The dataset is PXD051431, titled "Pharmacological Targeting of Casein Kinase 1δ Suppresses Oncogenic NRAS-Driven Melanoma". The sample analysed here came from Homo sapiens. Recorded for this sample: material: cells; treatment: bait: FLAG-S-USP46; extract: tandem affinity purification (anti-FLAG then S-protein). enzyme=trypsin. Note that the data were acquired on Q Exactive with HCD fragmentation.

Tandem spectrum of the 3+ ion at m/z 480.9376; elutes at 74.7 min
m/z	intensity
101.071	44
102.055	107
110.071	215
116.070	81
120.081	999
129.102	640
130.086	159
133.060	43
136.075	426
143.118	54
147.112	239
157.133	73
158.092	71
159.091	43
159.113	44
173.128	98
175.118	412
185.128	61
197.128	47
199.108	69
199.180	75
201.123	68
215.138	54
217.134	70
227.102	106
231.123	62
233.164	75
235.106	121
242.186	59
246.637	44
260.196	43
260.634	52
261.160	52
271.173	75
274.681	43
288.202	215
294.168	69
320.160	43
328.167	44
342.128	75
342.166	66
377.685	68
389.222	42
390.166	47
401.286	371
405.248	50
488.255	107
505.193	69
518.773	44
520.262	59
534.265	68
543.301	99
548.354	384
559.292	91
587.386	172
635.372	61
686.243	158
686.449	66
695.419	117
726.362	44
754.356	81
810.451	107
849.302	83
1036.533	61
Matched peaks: 175.12 = y1; 288.20 = y2; 401.29 = y3; 548.35 = y4; 274.68 = y4 2+; 695.42 = y5; 810.45 = y6; 1036.53 = y8; 518.77 = y8 2+; 242.19 = b2; 405.25 = b3; 158.09 = y1-NH3; 271.17 = y2-NH3; 199.11 = internal-PE-CO; 227.10 = internal-PE; 233.16 = internal-FL-CO; 261.16 = internal-FL; 342.13 = internal-PEN[Deamidated]; 390.17 = internal-YPE; 505.19 = internal-YPEN[Deamidated]; 102.06 = E immonium; 120.08 = F immonium; 136.08 = Y immonium
ID: IKYPEN[Deamidated]FFLLR - probable
Modified residues: deamidation on N6
Chemical formula: C71H105N15O17
Calculated mass: 1439.7813 Da
Intensity explained: 51%
Cleavages seen: 8 of 10
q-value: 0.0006
Observed mass: 1439.791 Da
Residues whose order the peaks leave open: I1-K2, P4-E5